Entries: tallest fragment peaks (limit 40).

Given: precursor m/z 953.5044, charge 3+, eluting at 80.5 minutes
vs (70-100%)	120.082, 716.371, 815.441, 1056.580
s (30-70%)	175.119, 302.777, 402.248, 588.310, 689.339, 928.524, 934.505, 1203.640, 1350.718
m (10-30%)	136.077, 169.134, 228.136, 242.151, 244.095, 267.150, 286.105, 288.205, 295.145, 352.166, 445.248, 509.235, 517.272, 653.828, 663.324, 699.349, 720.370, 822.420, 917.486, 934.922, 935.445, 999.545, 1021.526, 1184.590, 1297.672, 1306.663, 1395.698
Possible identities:
  APLYFQTLSTDSAIFFGALVQADNIR, high
Mods: none
Chemical formula: C132H200N32O39
Mass error: +9.2 ppm
Explained intensity: 76%
Backbone bonds with an ion: 17 of 25
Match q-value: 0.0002
Source protein: Protocadherin Fat 3 (Fat3, Q8R508)
Position in protein: 3942-3967
Observed mass: 2857.491 Da
Order not shown by the fragments: A1-Y4, F5-Q6, T7-L8, T10-A13
Peaks accounted for: 120.08 imm. F; 136.08 imm. Y; 175.12 y1; 228.14 internal VQ; 242.15 internal GAL; 267.15 internal FF-28; 288.21 y2; 295.15 internal FF; 352.17 internal FFG; 402.25 y3; 445.25 b4; 517.27 y4; 588.31 y5; 699.35 y6-17; 716.37 y6; 720.37 b6; 815.44 y7; 917.49 b8-17; 928.52 y8; 934.51 b8; 999.55 y9; 1021.53 b9; 1056.58 y10; 1203.64 y11; 1350.72 y12; 1395.70 b13

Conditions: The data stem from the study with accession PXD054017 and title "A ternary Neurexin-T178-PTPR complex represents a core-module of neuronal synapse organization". Species in the dataset: Mus musculus and Rattus norvegicus. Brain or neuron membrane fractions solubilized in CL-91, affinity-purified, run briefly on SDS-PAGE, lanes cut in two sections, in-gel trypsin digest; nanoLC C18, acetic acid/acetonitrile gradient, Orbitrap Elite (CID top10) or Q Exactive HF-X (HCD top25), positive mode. Enzyme used for proteolysis: trypsin. Precursor fragmentation: HCD.